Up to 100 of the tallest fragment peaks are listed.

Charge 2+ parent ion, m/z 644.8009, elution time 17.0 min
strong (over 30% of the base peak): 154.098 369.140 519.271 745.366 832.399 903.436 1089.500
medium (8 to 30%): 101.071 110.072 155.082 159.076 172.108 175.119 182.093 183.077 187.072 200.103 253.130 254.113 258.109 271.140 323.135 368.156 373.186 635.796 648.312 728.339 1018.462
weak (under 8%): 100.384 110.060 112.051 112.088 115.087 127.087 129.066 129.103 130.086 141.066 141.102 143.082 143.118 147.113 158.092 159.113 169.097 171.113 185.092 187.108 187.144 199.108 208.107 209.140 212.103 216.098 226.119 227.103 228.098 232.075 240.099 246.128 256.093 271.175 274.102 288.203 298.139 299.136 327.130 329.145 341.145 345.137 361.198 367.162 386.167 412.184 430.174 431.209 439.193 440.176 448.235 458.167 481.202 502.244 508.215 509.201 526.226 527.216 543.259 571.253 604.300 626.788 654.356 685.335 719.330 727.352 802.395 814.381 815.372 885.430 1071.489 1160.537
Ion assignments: 175.12 (y1+); 288.20 (y2+); 448.24 (y3+); 519.27 (y4+); 648.31 (y5+); 745.37 (y6+); 373.19 (y6++); 832.40 (y7+); 903.44 (y8+); 1018.46 (y9+); 1089.50 (y10+); 1160.54 (y11+); 200.10 (b2+); 271.14 (b3+); 386.17 (b4+); 158.09 (y1-NH3+); 271.18 (y2-NH3+); 431.21 (y3-NH3+); 502.24 (y4-NH3+); 727.35 (y6-H2O+); 728.34 (y6-NH3+); 814.38 (y7-H2O+); 815.37 (y7-NH3+); 885.43 (y8-H2O+); 1071.49 (y10-H2O+); 182.09 (b2-H2O+); 183.08 (b2-NH3+); 253.13 (b3-H2O+); 254.11 (b3-NH3+); 368.16 (b4-H2O+); 369.14 (b4-NH3+); 439.19 (b5-H2O+); 440.18 (b5-NH3+); 526.23 (b6-H2O+); 101.07 (a1+); 172.11 (a2+); 635.80 (parent-H2O++); 115.09 (AA-CO internal); 141.07 (AS-H2O internal); 143.08 (AA internal); 159.08 (AS internal); 185.09 (SP internal); 187.07 (AD internal); 199.11 (PE-CO internal); 227.10 (PE internal); 232.08 (AC[Carbamidomethyl] internal); 256.09 (DAS-H2O internal); 258.11 (AAD internal); 274.10 (DAS internal); 298.14 (PEA internal); 329.15 (AADA internal); 458.17 (PEAC[Carbamidomethyl] internal); 571.25 (PEAC[Carbamidomethyl]L internal); 112.09 (imm. R-NH3)
Peptide call: QAADASPEAC[Carbamidomethyl]LR, 0.99
Monoisotopic mass: 1287.5877 Da
Share of listed intensity explained: 78%
Cleavages seen: 11 of 11
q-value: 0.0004
Measured neutral mass: 1287.587 Da

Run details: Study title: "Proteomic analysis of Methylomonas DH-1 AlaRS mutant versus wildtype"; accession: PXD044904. Organism(s): Methylomonas sp. Recorded for this sample: strain: DH-1; material: cells; medium: nitrate mineral salts medium with 20% methane. Protease for the digest: trypsin. Acquisition details: instrument Q Exactive Plus, fragmentation HCD.